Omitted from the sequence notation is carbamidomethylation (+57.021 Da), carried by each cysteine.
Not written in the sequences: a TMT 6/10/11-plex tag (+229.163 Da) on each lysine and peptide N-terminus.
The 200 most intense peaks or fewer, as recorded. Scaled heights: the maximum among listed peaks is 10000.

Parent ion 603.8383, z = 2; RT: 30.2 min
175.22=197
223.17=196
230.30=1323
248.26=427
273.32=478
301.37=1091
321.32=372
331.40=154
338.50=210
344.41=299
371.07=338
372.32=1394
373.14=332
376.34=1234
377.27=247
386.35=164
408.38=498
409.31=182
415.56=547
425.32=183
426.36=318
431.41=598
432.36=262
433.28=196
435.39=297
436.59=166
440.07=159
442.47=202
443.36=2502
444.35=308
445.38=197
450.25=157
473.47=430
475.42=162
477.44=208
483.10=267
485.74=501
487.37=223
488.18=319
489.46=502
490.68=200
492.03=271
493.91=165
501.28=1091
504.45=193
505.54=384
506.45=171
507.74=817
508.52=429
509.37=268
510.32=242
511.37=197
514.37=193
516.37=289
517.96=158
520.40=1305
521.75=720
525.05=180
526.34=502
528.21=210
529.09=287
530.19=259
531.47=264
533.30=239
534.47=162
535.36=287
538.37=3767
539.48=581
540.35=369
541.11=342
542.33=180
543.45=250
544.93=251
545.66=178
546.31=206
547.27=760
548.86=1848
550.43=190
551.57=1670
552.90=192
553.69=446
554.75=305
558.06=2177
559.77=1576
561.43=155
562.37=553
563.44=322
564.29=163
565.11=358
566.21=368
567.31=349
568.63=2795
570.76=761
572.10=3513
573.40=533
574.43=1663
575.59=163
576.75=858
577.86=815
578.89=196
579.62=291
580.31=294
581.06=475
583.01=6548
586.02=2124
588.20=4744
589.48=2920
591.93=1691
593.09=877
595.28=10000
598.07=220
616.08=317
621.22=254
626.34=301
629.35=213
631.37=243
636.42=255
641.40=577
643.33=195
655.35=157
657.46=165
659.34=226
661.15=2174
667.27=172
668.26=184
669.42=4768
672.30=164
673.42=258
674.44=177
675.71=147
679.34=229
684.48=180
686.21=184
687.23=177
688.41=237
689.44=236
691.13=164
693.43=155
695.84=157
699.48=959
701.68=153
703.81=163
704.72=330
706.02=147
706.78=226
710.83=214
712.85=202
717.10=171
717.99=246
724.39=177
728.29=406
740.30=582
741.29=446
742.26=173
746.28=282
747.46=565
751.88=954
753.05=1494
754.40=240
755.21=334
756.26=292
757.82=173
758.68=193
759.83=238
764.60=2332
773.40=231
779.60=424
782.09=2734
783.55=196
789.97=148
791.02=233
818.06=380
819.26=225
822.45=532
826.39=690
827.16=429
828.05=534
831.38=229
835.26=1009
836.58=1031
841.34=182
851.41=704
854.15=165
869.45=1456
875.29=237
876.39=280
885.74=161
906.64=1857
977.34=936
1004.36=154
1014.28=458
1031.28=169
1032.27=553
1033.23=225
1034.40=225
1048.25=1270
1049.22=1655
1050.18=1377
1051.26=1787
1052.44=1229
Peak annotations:
a1+	273.32
b1+	301.37
a2+	344.41
b2+	372.32
b2+ 13C	373.14
b3+	443.36
b3+ 13C	444.35
y4-H2O+	520.40
y4+	538.37
y4+ 13C	539.48
precursor-H2O++	595.28
b5+	669.42
y6+ or b6-H2O+	764.60
y7+	835.26
b7+	869.45
y8+	906.64
Proposed peptide: AAAPELSYR
Assignment confidence: 99%
Alternatives: nothing close
Elemental formula: C51[13C]4H88N13[15N]O16
Precursor mass error: +1.1 ppm
Backbone bonds with an ion: 5 of 8
Protein's organism: Homo sapiens
Stretches of unproven order: P4-E5, L6-S7, Y8-R9

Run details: organism=Homo sapiens. Cells and islets lysed, FASP digestion, TMT 11-plex labelling, offline basic pH reversed-phase fractionation into 12 fractions; nanoLC (Accucore C18, 2.5 h gradient) on Orbitrap Fusion with multi-notch SPS-MS3 quantification. Recorded for this sample: run type: fraction series; material: hiPSC-derived pancreatic endocrine cells and adult pancreatic islets (mixed in TMT pool); extract: basic pH reversed-phase peptide fraction. The enzyme used for digestion was trypsin. Acquisition details: instrument Orbitrap Fusion, fragmentation CID. The fragment scans are low resolution (about ±0.5 m/z).